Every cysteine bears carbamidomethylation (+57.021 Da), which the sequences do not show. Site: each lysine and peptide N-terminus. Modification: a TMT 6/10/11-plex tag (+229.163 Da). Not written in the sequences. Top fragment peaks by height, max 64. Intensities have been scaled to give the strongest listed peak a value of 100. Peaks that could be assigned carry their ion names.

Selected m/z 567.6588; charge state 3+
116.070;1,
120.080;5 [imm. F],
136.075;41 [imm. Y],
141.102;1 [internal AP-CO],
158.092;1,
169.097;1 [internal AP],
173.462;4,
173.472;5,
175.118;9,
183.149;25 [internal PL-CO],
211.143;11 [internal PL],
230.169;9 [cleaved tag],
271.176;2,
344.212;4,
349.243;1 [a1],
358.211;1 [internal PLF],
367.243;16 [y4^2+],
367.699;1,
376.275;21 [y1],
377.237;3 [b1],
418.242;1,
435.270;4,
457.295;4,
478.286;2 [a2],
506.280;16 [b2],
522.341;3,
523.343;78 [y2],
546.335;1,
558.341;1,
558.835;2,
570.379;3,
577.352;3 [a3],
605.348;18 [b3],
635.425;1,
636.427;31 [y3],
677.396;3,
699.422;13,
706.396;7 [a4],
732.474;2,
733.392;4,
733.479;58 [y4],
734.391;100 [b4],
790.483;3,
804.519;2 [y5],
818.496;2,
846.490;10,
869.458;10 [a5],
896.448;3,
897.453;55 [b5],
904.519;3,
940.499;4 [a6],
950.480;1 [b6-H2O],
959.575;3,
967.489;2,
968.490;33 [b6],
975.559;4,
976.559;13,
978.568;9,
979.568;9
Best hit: FEVEYAPLFK 99%
Calculated mass: 1699.9591 Da | Error: -2.7 ppm | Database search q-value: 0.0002 | From protein: NADP-dependent oxidoreductase domain-containing protein (CTHT_0073980, G0SI00) | Residues: 207-216 | Measured neutral mass: 1699.955 Da | Order not shown by the fragments: none

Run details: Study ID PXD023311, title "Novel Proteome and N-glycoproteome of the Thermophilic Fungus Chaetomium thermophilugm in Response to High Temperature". The biological source of the sample is Thermochaetoides thermophila. Protein digestion was performed with trypsin. Peptides were fragmented with HCD and the spectra were recorded on Q Exactive Plus.